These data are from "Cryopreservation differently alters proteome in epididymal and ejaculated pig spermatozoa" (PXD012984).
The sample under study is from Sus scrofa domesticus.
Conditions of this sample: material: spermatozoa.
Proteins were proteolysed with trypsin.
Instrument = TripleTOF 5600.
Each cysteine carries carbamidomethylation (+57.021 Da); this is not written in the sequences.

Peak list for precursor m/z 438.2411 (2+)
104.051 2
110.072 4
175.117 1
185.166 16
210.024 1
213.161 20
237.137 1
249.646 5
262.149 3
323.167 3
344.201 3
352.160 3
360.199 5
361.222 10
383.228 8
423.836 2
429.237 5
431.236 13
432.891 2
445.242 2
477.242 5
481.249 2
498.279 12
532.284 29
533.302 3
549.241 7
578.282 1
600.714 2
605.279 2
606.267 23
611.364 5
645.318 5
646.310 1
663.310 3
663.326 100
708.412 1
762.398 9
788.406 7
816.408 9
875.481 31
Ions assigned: 175.117 y1, 360.199 y3, 431.236 y4, 532.284 y5, 663.326 y6, 762.398 y7, 213.161 b2, 344.201 b3, 445.242 b4, 645.318 y6-H2O, 646.310 y6-NH3, 323.167 y6-H2O 2+, 498.279 b5-H2O, 185.166 a2, 429.237 prec-H2O 2+, 875.481 prec, 104.051 Imm-M
ID: LVMTAANR
Estimated probability: 0.99
Chemical formula: C36H66N12O11S; Matched intensity: 70%; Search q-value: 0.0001; Measured neutral mass: 874.468 Da; Order not shown by the fragments: A6-N7